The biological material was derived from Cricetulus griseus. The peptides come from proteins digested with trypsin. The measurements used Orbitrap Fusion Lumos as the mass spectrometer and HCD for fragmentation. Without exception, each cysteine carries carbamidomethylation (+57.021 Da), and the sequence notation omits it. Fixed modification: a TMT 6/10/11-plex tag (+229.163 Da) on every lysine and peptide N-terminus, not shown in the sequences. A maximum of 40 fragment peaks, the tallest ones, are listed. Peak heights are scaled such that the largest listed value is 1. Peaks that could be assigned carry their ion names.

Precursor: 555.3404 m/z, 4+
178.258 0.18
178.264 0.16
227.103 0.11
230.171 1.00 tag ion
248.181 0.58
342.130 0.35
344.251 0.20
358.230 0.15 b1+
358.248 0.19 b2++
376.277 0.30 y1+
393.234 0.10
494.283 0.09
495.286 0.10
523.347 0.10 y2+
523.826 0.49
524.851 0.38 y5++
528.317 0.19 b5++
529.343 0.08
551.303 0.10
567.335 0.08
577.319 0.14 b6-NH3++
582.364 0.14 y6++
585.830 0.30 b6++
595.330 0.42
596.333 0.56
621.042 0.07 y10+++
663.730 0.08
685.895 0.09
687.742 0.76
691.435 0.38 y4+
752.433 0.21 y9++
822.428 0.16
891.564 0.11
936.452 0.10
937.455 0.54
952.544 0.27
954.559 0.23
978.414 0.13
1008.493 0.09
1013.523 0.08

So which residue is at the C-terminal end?
Lysine, K.

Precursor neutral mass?
The calculation (m/z − 1.00728) × 4 returns 2217.332 Da.

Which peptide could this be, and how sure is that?
QKPQDDKPAFK
Estimated probability: 0.99

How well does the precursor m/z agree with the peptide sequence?
Compared with the calculated m/z (555.3396), the error amounts to +1.4 ppm.

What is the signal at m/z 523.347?
Assignment for m/z 523.347: y2+, i.e. the last 2 residues (FK), charge 1+.

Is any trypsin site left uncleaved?
No site was missed.

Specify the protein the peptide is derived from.
Caldesmon 1 (A0A8C2LVJ0), residues 385 to 395 (other genes whose proteins hold it: 1).